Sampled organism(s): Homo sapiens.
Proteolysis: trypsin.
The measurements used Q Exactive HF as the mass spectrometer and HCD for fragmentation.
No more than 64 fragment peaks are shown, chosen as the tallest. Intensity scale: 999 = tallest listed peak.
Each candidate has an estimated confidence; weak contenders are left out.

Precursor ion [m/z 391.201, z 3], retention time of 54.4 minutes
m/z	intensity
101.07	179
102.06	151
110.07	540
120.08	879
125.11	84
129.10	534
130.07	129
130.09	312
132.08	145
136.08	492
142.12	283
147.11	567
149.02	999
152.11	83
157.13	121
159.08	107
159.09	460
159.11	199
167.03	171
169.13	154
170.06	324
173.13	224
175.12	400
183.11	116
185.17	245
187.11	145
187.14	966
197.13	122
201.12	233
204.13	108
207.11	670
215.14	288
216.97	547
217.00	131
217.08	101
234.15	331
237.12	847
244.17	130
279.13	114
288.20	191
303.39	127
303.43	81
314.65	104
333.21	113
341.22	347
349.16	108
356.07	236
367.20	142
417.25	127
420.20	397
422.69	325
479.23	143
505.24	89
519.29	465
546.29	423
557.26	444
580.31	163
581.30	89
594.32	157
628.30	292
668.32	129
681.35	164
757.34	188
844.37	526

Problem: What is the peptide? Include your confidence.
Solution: LTLSEAHAACR
Certainty: 99%

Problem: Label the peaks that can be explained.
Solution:
* 175.12 = y1
* 349.16 = y3
* 420.20 = y4
* 557.26 = y5
* 279.13 = y5^2
* 628.30 = y6
* 314.65 = y6^2
* 757.34 = y7
* 844.37 = y8
* 422.69 = y8^2
* 479.23 = y9^2
* 215.14 = b2
* 197.13 = b2-H2O
* 187.14 = a2
* 102.06 = imm E
* 110.07 = imm H

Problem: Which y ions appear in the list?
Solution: y1, y3, y4, y5, y6, y7, y8 and y9.

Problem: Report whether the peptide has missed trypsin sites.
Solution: Missed sites: 0.

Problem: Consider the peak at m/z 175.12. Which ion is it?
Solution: The identity of the m/z 175.12 peak is y1: the last residue (R), charge 1+.